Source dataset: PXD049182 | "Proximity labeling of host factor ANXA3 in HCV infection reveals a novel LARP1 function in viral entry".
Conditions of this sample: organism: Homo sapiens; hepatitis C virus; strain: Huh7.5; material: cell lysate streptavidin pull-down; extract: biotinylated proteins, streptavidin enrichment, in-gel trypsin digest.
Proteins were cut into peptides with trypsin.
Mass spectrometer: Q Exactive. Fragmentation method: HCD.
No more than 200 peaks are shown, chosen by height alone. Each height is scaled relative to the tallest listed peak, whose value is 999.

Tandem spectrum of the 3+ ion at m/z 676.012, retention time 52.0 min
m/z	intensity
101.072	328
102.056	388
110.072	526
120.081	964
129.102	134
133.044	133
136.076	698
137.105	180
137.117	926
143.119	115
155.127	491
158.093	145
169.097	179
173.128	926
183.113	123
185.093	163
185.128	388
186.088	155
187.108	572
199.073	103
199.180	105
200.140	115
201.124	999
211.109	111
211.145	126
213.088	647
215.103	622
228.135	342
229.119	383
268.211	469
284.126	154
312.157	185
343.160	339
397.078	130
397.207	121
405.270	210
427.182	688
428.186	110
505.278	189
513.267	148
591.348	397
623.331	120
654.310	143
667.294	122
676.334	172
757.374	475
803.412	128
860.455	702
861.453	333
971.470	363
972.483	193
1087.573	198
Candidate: VDINAPDVDVQGPDWHLK(+8)
ID confidence: fairly confident
Chemical formula: C84[13C]6H136N22[15N]2O29
Bonds covered: 8 of 17
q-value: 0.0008
Protein match: Neuroblast differentiation-associated protein AHNAK (AHNAK, Q09666)
What each peak is: 155.127 (y1), 268.211 (y2), 405.270 (y3), 591.348 (y4), 860.455 (y7), 1087.573 (y9), 757.374 (y13++), 215.103 (b2), 513.267 (b5), 137.117 (y1-H2O), 971.470 (y8-NH3), 187.108 (a2), 284.126 (int APD), 312.157 (int PDV), 343.160 (int DIN), 427.182 (int PDVD), 654.310 (int PDVDVQ), 101.072 (immonium Q), 110.072 (immonium H), 428.186 (int PDVD 13C), 861.453 (y7 13C)